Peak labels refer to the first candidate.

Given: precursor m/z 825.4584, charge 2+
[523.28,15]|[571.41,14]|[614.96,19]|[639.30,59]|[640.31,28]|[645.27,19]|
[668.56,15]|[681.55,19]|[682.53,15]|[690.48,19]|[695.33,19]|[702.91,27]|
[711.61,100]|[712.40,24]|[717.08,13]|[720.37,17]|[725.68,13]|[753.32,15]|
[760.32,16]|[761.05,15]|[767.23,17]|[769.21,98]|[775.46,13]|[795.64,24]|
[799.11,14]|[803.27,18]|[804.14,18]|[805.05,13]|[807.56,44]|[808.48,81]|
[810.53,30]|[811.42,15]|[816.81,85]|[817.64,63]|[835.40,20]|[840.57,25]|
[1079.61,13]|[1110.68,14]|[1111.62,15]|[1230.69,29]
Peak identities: [(571.41, "y(5)"), (840.57, "y(7) +IR"), (668.56, "y(12)^2"), (725.68, "y(13)^2 +N"), (523.28, "b(5)"), (681.55, "b(7) +TG"), (810.53, "b(8) +E"), (1079.61, "b(10) +IR"), (711.61, "b(13)^2 +SVR"), (1110.68, "y(10)-NH3"), (816.81, "parent-H2O^2"), (811.42, "b(8)+i")]
Peptide: SINHATGEIRSVRPL, 0.99
Mods: none | Chemical formula: C70H120N24O22 | Calculated monoisotopic mass: 1648.9009 Da | Backbone bonds with an ion: 7 of 14 | From protein: Protocadherin Fat 4 (FAT4, Q6V0I7) | Position in protein: 2717-2731 | Measured neutral mass: 1648.902 Da | Order not shown by the fragments: S1-I2, H4-A5, T6-G7, I9-R10, S11-R13, P14-L15

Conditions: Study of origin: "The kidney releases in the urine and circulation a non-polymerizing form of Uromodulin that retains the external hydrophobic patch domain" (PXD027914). The sample material stems from Homo sapiens. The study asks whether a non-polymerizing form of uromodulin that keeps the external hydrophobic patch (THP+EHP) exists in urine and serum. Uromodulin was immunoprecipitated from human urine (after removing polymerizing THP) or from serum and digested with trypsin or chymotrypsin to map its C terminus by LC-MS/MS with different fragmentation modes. Enzymatic digestion was performed using chymotrypsin. Precursor fragmentation: CID. Fragments were measured at unit resolution, so match them within 0.5 m/z.